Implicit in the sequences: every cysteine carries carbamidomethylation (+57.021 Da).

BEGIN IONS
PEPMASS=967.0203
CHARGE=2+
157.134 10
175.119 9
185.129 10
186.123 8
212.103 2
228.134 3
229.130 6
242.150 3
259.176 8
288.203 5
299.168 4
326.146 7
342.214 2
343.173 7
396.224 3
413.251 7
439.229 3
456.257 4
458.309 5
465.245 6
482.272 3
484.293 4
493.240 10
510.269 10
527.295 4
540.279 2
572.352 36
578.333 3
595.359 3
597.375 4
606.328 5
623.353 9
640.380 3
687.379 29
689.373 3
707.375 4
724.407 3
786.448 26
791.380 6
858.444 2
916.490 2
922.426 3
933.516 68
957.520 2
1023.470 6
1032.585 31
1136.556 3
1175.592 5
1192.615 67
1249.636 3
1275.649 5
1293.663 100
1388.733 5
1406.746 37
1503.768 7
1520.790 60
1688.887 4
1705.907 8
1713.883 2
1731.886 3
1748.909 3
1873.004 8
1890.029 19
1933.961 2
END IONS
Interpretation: AIGK(+43.01)NLTCVFVDNGLLR [fairly high]
Molecular formula: C84H141N25O25S
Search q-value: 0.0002
Precursor neutral mass: 1932.026 Da
Order not shown by the fragments: A1-I2, G14-L15
Annotated peaks:
mz,ion
175.119,y1
288.203,y2
458.309,y4
572.352,y5
687.379,y6
786.448,y7
933.516,y8
1032.585,y9
1192.615,y10
1293.663,y11
1406.746,y12
1520.790,y13
1748.909,y15
185.129,b2
242.150,b3
413.251,b4
527.295,b5
640.380,b6
916.490,y8-NH3
1175.592,y10-NH3
1275.649,y11-H2O
1388.733,y12-H2O
1503.768,y13-NH3
1731.886,y15-NH3
396.224,b4-NH3
510.269,b5-NH3
623.353,b6-NH3
724.407,b7-NH3
157.134,a2
228.134,int NL
229.130,int GK(+43.01)
342.214,int IGK(+43.01)
343.173,int GK(+43.01)N
456.257,int IGK(+43.01)N

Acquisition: The sample analysed here came from Enterobacter cloacae. Conditions of this sample: strain: ATCC 23355; material: cell lysate; extract: streptavidin enrichment of click-labelled proteins. Digestion protease: trypsin. Recorded on Q Exactive Plus. Charge deconvolution was applied to those fragments whose charge was readable.